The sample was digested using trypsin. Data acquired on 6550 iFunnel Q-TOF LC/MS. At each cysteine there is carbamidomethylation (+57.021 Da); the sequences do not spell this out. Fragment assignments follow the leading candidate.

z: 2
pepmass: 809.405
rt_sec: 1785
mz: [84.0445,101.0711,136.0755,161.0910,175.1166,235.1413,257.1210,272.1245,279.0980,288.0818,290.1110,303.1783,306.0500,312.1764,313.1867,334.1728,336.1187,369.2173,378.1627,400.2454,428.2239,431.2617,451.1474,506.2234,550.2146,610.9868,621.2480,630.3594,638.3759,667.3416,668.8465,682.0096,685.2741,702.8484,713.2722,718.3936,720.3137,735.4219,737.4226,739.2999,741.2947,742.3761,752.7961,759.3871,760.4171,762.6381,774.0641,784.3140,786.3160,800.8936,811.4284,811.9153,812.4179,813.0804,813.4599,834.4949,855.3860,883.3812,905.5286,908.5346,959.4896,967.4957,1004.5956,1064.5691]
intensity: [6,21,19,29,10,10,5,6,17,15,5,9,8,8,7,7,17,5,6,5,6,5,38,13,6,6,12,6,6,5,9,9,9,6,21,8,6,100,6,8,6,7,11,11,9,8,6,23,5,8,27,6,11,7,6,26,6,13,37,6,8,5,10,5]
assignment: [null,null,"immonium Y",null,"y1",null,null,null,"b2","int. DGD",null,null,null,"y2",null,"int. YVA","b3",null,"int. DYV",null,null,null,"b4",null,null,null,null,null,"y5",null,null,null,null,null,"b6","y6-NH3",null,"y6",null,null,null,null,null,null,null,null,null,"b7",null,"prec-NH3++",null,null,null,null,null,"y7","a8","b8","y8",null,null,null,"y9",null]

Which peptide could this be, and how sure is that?
YDGDYVAVPVNIHR [99%]

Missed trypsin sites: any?
None present.

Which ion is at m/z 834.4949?
Ion: y7. m/z: 834.4949. Corresponds to the last 7 residues (VPVNIHR), charge 1+.